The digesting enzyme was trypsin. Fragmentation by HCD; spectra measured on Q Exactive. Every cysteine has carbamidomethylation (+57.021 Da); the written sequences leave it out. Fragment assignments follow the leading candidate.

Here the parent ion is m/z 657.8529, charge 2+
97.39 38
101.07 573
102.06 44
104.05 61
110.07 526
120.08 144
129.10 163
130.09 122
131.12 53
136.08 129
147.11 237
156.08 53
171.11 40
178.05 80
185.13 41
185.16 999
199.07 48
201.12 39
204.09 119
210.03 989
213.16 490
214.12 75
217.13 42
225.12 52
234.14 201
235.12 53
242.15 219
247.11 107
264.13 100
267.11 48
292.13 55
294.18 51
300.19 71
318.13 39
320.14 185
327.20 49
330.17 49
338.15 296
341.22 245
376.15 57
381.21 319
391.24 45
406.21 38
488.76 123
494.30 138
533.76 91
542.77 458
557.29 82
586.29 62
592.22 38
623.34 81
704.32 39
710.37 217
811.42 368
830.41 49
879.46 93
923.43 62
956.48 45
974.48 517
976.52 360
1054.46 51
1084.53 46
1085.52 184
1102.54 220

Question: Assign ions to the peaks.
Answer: 101.07 (imm(Q)), 102.06 (imm(E)), 120.08 (imm(F)), 129.10 (y1-H2O), 130.09 (y1-NH3), 136.08 (imm(Y)), 147.11 (y1), 185.16 (a2), 213.16 (b2), 234.14 (y2), 242.15 (internal LQ), 264.13 (internal QY-CO), 292.13 (internal QY), 318.13 (internal TSE), 330.17 (internal SEI), 341.22 (b3), 381.21 (y3), 406.21 (y7^2+), 494.30 (y4), 542.77 (y9-H2O^2+), 623.34 (y5), 710.37 (y6), 811.42 (y7), 956.48 (y8-H2O), 974.48 (y8), 1084.53 (y9-H2O), 1085.52 (y9-NH3), 1102.54 (y9)

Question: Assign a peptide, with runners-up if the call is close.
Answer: VLQYTSEIFSK
Certainty: 0.99